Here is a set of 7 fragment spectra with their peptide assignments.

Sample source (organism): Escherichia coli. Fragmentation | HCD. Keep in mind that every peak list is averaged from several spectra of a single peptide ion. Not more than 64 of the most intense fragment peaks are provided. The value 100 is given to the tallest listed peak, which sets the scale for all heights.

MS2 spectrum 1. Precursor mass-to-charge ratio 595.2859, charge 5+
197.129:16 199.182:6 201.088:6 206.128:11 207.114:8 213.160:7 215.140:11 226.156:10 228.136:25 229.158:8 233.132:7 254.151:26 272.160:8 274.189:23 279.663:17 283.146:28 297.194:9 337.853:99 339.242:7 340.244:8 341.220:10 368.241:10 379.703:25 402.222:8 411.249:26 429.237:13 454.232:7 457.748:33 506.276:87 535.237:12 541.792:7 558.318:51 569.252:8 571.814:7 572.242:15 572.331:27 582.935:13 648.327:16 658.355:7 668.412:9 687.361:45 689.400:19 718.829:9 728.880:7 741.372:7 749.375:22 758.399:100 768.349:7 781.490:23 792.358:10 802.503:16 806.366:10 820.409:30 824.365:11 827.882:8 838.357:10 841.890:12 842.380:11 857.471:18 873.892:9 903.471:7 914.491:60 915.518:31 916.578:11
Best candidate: YFC(cam)DPVMGHPEKGC(cam)IVAPGVAEFHVR (0.90)
PTMs: carbamidomethylation on C3 and carbamidomethylation on C14
Chemical formula: C133H198N36O36S3
Explained peaks:
197.129 16 int. PV
199.182 6 unknown
201.088 6 int. AE
206.128 11 y3^2
207.114 8 unknown
213.160 7 int. IV
215.140 11 unknown
226.156 10 unknown
228.136 25 int. GVA
229.158 8 unknown
233.132 7 unknown
254.151 26 int. PGV
272.160 8 unknown
274.189 23 y2
279.663 17 y4^2
283.146 28 a2
297.194 9 unknown
337.853 99 y9^3
339.242 7 unknown
340.244 8 unknown
341.220 10 unknown
368.241 10 unknown
379.703 25 y6^2
402.222 8 unknown
411.249 26 y3
429.237 13 y7^2
454.232 7 int. PGVAE
457.748 33 y8^2
506.276 87 y9^2
535.237 12 unknown
541.792 7 y10^2
558.318 51 y4
569.252 8 unknown
571.814 7 unknown
572.242 15 unknown
572.331 27 unknown
582.935 13 unknown
648.327 16 unknown
658.355 7 unknown
668.412 9 unknown
687.361 45 y5
689.400 19 unknown
718.829 9 unknown
728.880 7 unknown
741.372 7 y6-NH3
749.375 22 unknown
758.399 100 y6
768.349 7 unknown
781.490 23 unknown
792.358 10 unknown
802.503 16 unknown
806.366 10 unknown
820.409 30 unknown
824.365 11 unknown
827.882 8 unknown
838.357 10 unknown
841.890 12 unknown
842.380 11 unknown
857.471 18 y7
873.892 9 unknown
903.471 7 unknown
914.491 60 y8
915.518 31 unknown
916.578 11 unknown

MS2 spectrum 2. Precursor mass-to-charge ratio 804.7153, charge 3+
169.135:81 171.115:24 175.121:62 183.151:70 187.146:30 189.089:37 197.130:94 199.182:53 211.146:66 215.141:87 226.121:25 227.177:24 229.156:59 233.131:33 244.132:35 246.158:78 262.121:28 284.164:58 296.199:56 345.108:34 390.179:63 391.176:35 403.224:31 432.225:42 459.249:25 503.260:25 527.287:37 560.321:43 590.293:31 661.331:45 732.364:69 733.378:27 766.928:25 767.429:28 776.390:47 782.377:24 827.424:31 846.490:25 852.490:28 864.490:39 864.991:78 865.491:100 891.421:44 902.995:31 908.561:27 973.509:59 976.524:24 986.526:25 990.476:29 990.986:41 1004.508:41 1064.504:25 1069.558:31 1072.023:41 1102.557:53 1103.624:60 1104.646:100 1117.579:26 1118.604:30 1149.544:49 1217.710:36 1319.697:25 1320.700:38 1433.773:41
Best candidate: AANDDLLNSF(triox)WLLDSEKGEAR (0.90)
PTMs: trioxidation on F10
Chemical formula: C103H158N28O39
Explained peaks:
169.135 81 unknown
171.115 24 unknown
175.121 62 y1
183.151 70 unknown
187.146 30 unknown
189.089 37 unknown
197.130 94 unknown
199.182 53 unknown
211.146 66 unknown
215.141 87 unknown
226.121 25 unknown
227.177 24 unknown
229.156 59 unknown
233.131 33 unknown
244.132 35 unknown
246.158 78 y2
262.121 28 unknown
284.164 58 unknown
296.199 56 unknown
345.108 34 unknown
390.179 63 unknown
391.176 35 unknown
403.224 31 unknown
432.225 42 y4
459.249 25 unknown
503.260 25 unknown
527.287 37 unknown
560.321 43 y5
590.293 31 unknown
661.331 45 unknown
732.364 69 unknown
733.378 27 unknown
766.928 25 unknown
767.429 28 unknown
776.390 47 y7
782.377 24 unknown
827.424 31 unknown
846.490 25 unknown
852.490 28 unknown
864.490 39 unknown
864.991 78 unknown
865.491 100 unknown
891.421 44 y8
902.995 31 unknown
908.561 27 unknown
973.509 59 unknown
976.524 24 unknown
986.526 25 unknown
990.476 29 unknown
990.986 41 b17^2
1004.508 41 y9
1064.504 25 unknown
1069.558 31 unknown
1072.023 41 unknown
1102.557 53 unknown
1103.624 60 unknown
1104.646 100 unknown
1117.579 26 y10
1118.604 30 unknown
1149.544 49 unknown
1217.710 36 unknown
1319.697 25 unknown
1320.700 38 unknown
1433.773 41 unknown

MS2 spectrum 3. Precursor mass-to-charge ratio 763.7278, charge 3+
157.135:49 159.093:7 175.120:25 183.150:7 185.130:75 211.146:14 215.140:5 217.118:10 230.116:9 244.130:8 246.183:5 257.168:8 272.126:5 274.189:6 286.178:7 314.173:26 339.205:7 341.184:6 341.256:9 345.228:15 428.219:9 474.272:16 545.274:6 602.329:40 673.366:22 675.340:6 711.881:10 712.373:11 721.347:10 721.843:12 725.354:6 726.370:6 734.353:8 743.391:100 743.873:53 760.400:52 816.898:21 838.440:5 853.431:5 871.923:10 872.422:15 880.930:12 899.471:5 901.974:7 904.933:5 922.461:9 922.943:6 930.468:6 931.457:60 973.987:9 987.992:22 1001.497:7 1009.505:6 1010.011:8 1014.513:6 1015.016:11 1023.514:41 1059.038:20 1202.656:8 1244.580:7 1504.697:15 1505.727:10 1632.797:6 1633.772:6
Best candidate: LAALTQKC(cam)GLDGVVCSAQEAVR (0.90)
PTMs: carbamidomethylation on C8
Chemical formula: C95H165N29O32S2
Explained peaks:
157.135 49 a2
159.093 7 unknown
175.120 25 y1
183.150 7 unknown
185.130 75 b2
211.146 14 unknown
215.140 5 int. LT
217.118 10 unknown
230.116 9 int. TQ
244.130 8 unknown
246.183 5 unknown
257.168 8 unknown
272.126 5 int. DGV
274.189 6 y2
286.178 7 int. ALT
314.173 26 unknown
339.205 7 unknown
341.184 6 unknown
341.256 9 unknown
345.228 15 y3
428.219 9 int. QEAV
474.272 16 y4
545.274 6 unknown
602.329 40 y5
673.366 22 y6
675.340 6 unknown
711.881 10 unknown
712.373 11 unknown
721.347 10 unknown
721.843 12 unknown
725.354 6 unknown
726.370 6 unknown
734.353 8 unknown
743.391 100 unknown
743.873 53 unknown
760.400 52 y7
816.898 21 unknown
838.440 5 unknown
853.431 5 unknown
871.923 10 unknown
872.422 15 unknown
880.930 12 unknown
899.471 5 unknown
901.974 7 unknown
904.933 5 unknown
922.461 9 unknown
922.943 6 unknown
930.468 6 unknown
931.457 60 unknown
973.987 9 unknown
987.992 22 unknown
1001.497 7 unknown
1009.505 6 unknown
1010.011 8 unknown
1014.513 6 unknown
1015.016 11 unknown
1023.514 41 unknown
1059.038 20 unknown
1202.656 8 unknown
1244.580 7 unknown
1504.697 15 unknown
1505.727 10 unknown
1632.797 6 unknown
1633.772 6 unknown

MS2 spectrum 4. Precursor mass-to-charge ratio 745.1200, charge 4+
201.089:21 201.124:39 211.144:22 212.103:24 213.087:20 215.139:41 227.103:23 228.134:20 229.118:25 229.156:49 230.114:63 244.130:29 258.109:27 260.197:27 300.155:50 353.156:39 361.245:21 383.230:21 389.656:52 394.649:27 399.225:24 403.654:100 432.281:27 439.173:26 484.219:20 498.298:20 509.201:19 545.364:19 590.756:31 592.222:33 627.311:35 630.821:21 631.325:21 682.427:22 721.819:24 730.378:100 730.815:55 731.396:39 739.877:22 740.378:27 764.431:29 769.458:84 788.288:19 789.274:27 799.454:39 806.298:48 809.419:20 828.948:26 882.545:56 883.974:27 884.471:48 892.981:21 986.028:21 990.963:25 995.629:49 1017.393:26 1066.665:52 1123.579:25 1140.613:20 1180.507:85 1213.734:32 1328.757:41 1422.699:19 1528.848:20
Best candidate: QTGC(cam)AMLCAASVQEAQDFALISHIATLK (0.98)
PTMs: carbamidomethylation on C4
Chemical formula: C127H209N35O41S3
Explained peaks:
201.089 21 unknown
201.124 39 unknown
211.144 22 unknown
212.103 24 b2-H2O
213.087 20 b2-NH3
215.139 41 unknown
227.103 23 unknown
228.134 20 unknown
229.118 25 unknown
229.156 49 unknown
230.114 63 b2
244.130 29 unknown
258.109 27 unknown
260.197 27 y2
300.155 50 unknown
353.156 39 unknown
361.245 21 y3
383.230 21 unknown
389.656 52 unknown
394.649 27 unknown
399.225 24 unknown
403.654 100 unknown
432.281 27 y4
439.173 26 unknown
484.219 20 unknown
498.298 20 unknown
509.201 19 unknown
545.364 19 y5
590.756 31 unknown
592.222 33 unknown
627.311 35 unknown
630.821 21 unknown
631.325 21 unknown
682.427 22 y6
721.819 24 unknown
730.378 100 unknown
730.815 55 unknown
731.396 39 unknown
739.877 22 unknown
740.378 27 unknown
764.431 29 y14^2
769.458 84 y7
788.288 19 unknown
789.274 27 unknown
799.454 39 unknown
806.298 48 unknown
809.419 20 unknown
828.948 26 y15^2
882.545 56 y8
883.974 27 y16-H2O^2
884.471 48 y16-NH3^2
892.981 21 y16^2
986.028 21 y18^2
990.963 25 unknown
995.629 49 y9
1017.393 26 unknown
1066.665 52 y10
1123.579 25 unknown
1140.613 20 unknown
1180.507 85 unknown
1213.734 32 y11
1328.757 41 y12
1422.699 19 unknown
1528.848 20 unknown

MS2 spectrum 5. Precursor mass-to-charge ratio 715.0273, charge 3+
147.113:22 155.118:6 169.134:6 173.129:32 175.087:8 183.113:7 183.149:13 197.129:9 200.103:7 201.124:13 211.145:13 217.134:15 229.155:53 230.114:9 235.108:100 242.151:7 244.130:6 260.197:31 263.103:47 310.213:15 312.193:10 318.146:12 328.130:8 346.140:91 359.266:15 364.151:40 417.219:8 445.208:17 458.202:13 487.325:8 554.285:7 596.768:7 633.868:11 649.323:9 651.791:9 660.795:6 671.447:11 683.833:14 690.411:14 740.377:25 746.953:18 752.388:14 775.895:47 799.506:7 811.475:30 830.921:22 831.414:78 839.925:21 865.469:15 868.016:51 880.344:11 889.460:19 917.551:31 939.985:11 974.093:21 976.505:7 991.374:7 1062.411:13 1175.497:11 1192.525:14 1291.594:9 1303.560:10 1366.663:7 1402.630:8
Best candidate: DFTVQALCPECHQALQVLK (0.90)
PTMs: none
Chemical formula: C94H151N25O28S2
Explained peaks:
147.113 22 y1
155.118 6 unknown
169.134 6 unknown
173.129 32 unknown
175.087 8 unknown
183.113 7 unknown
183.149 13 unknown
197.129 9 unknown
200.103 7 unknown
201.124 13 unknown
211.145 13 unknown
217.134 15 unknown
229.155 53 unknown
230.114 9 unknown
235.108 100 a2
242.151 7 unknown
244.130 6 unknown
260.197 31 y2
263.103 47 b2
310.213 15 unknown
312.193 10 unknown
318.146 12 unknown
328.130 8 unknown
346.140 91 b3-H2O
359.266 15 y3
364.151 40 b3
417.219 8 unknown
445.208 17 b4-H2O
458.202 13 unknown
487.325 8 y4
554.285 7 unknown
596.768 7 unknown
633.868 11 unknown
649.323 9 unknown
651.791 9 unknown
660.795 6 unknown
671.447 11 y6
683.833 14 unknown
690.411 14 unknown
740.377 25 unknown
746.953 18 unknown
752.388 14 unknown
775.895 47 unknown
799.506 7 y7
811.475 30 unknown
830.921 22 unknown
831.414 78 unknown
839.925 21 unknown
865.469 15 unknown
868.016 51 unknown
880.344 11 unknown
889.460 19 unknown
917.551 31 unknown
939.985 11 unknown
974.093 21 unknown
976.505 7 unknown
991.374 7 unknown
1062.411 13 unknown
1175.497 11 unknown
1192.525 14 unknown
1291.594 9 unknown
1303.560 10 unknown
1366.663 7 unknown
1402.630 8 unknown

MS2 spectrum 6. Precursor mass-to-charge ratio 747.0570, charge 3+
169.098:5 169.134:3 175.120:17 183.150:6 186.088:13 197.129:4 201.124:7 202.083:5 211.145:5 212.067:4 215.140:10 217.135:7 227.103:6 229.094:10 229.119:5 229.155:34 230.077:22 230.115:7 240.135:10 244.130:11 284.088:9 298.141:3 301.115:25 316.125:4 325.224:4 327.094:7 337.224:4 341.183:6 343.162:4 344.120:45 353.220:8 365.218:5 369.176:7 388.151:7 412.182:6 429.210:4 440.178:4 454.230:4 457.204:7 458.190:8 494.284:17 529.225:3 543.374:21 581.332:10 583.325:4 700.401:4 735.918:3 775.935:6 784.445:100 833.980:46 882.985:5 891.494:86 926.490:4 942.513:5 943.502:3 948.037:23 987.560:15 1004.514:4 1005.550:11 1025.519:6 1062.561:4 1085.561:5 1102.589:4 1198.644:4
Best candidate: AND(co2)IDVPAALIDSEIDVLRR (0.99)
PTMs: carboxylation on D3
Chemical formula: C95H159N27O35
Explained peaks:
169.098 5 int. PA
169.134 3 int. VP-CO
175.120 17 y1
183.150 6 unknown
186.088 13 b2
197.129 4 int. VP
201.124 7 int. ID-CO
202.083 5 unknown
211.145 5 unknown
212.067 4 unknown
215.140 10 unknown
217.135 7 unknown
227.103 6 unknown
229.094 10 unknown
229.119 5 int. ID
229.155 34 unknown
230.077 22 unknown
230.115 7 unknown
240.135 10 int. PAA
244.130 11 unknown
284.088 9 unknown
298.141 3 unknown
301.115 25 unknown
316.125 4 unknown
325.224 4 unknown
327.094 7 b3-H2O
337.224 4 unknown
341.183 6 unknown
343.162 4 unknown
344.120 45 unknown
353.220 8 int. PAAL
365.218 5 unknown
369.176 7 unknown
388.151 7 unknown
412.182 6 unknown
429.210 4 unknown
440.178 4 b4-H2O
454.230 4 unknown
457.204 7 unknown
458.190 8 b4
494.284 17 y8^2
529.225 3 unknown
543.374 21 y4
581.332 10 int. PAALID
583.325 4 unknown
700.401 4 y12^2
735.918 3 y13^2
775.935 6 y14-NH3^2
784.445 100 y14^2
833.980 46 y15^2
882.985 5 y16-NH3^2
891.494 86 y16^2
926.490 4 unknown
942.513 5 unknown
943.502 3 unknown
948.037 23 y17^2
987.560 15 y8
1004.514 4 unknown
1005.550 11 unknown
1025.519 6 unknown
1062.561 4 unknown
1085.561 5 y9-NH3
1102.589 4 y9
1198.644 4 y10-NH3

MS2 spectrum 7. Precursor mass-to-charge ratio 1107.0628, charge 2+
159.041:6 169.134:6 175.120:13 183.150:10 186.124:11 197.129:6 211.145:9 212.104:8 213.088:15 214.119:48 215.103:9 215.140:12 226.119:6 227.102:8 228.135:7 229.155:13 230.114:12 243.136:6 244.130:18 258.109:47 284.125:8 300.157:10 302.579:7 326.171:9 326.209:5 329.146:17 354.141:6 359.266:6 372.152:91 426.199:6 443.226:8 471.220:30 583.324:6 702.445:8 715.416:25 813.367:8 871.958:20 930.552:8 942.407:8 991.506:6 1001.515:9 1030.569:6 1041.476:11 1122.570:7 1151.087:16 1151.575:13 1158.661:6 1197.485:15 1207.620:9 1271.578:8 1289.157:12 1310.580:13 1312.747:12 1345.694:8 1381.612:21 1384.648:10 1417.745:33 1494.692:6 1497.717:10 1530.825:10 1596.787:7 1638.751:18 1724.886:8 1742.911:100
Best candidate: (carb)-DVNVPDIGSDEVEVTEILVK (0.99)
PTMs: carbamylation on the N-terminus
Chemical formula: C95H157N23O37
Explained peaks:
159.041 6 b1
169.134 6 int. VP-CO
175.120 13 unknown
183.150 10 unknown
186.124 11 int. VN-CO
197.129 6 int. VP
211.145 9 unknown
212.104 8 unknown
213.088 15 int. PD
214.119 48 int. VN
215.103 9 unknown
215.140 12 int. EI-CO
226.119 6 unknown
227.102 8 unknown
228.135 7 unknown
229.155 13 y2-NH3
230.114 12 a2
243.136 6 int. EI
244.130 18 unknown
258.109 47 b2
284.125 8 unknown
300.157 10 unknown
302.579 7 unknown
326.171 9 int. PDI
326.209 5 unknown
329.146 17 unknown
354.141 6 b3-H2O
359.266 6 y3
372.152 91 b3
426.199 6 int. NVPD
443.226 8 a4
471.220 30 b4
583.324 6 unknown
702.445 8 y6
715.416 25 unknown
813.367 8 unknown
871.958 20 y16^2
930.552 8 y8
942.407 8 unknown
991.506 6 unknown
1001.515 9 unknown
1030.569 6 unknown
1041.476 11 unknown
1122.570 7 unknown
1151.087 16 unknown
1151.575 13 unknown
1158.661 6 y10
1197.485 15 unknown
1207.620 9 unknown
1271.578 8 unknown
1289.157 12 unknown
1310.580 13 unknown
1312.747 12 unknown
1345.694 8 unknown
1381.612 21 unknown
1384.648 10 unknown
1417.745 33 y13
1494.692 6 unknown
1497.717 10 unknown
1530.825 10 y14
1596.787 7 unknown
1638.751 18 unknown
1724.886 8 y16-H2O
1742.911 100 y16